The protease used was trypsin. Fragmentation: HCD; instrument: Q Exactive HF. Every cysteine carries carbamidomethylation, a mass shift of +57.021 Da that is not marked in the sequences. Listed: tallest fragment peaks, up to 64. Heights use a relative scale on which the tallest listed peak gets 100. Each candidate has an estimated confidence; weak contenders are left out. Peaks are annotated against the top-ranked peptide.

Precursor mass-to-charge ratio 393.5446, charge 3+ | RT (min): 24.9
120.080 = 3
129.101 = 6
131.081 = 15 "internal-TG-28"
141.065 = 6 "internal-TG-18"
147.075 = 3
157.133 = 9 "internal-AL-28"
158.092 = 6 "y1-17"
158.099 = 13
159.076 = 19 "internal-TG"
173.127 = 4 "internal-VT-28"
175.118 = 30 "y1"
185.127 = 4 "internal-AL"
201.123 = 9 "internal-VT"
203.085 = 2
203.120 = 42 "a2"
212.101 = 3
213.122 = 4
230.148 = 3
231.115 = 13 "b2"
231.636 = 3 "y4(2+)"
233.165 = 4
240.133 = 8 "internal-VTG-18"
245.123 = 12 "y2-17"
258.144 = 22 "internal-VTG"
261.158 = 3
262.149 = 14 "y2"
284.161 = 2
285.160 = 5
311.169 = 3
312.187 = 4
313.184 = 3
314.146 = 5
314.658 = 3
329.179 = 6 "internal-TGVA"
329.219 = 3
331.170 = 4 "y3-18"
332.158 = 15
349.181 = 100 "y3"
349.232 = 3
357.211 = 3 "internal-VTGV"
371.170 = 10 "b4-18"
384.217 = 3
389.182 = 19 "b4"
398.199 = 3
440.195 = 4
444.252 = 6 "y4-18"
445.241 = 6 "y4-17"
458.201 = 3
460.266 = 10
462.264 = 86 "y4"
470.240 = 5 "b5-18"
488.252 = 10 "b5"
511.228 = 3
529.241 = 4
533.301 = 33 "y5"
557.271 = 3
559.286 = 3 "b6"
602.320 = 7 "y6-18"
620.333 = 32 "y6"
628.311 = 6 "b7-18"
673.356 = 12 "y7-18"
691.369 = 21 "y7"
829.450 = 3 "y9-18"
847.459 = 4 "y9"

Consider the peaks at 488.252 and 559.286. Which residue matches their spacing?
The step is 71.034; alanine (A) has residue mass 71.037 and matches it.

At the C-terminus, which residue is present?
R = arginine.

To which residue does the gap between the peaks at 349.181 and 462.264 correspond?
Observed 113.083, residue mass 113.084, matched to leucine or isoleucine (L/I).

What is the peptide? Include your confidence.
MVTGVASALSSR
Reliability: secure

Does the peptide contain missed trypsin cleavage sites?
Missed sites: 0.

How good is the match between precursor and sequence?
Theoretical m/z 393.5448; mass error -0.5 ppm.

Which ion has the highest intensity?
m/z 349.181 = y3; the last 3 residues (SSR), charge 1+.

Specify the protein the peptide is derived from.
Hemoglobin subunit gamma-2 (HBG2, P69892), residues 134 to 145.